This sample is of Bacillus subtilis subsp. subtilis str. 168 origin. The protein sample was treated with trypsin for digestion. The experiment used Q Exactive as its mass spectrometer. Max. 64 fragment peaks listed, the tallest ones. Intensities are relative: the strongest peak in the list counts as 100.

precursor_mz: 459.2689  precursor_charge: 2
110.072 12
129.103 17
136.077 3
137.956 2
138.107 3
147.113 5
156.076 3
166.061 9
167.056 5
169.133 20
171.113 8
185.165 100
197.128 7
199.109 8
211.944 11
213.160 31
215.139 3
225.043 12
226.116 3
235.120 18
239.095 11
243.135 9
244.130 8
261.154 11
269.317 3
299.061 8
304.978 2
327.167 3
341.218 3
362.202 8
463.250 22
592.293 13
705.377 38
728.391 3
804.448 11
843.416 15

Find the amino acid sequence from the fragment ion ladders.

Charge 2+ and m/z 459.2689 put the neutral mass of the precursor at 916.523 Da.

The y series is read from the C-terminus and starts from water plus a proton (19.018):
y1 147.113: +128.095 = K
y2 261.154: +114.041 = N
y3 362.202: +101.048 = T
y4 463.250: +101.048 = T
y5 592.293: +129.043 = E
y6 705.377: +113.084 = L/I
y7 804.448: +99.071 = V
Gap from the last y ion to MH+: 113.08 = L/I

IVIETTNK, calculated mass 916.523 Da, is the peptide that was matched. The ladders do not distinguish L from I.

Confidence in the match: 99%
Matched peaks: 129.103 (y1-H2O), 147.113 (y1), 185.165 (a2), 213.160 (b2), 215.139 (internal IE-CO), 243.135 (internal IE), 244.130 (y2-NH3), 261.154 (y2), 362.202 (y3), 463.250 (y4), 592.293 (y5), 705.377 (y6), 804.448 (y7)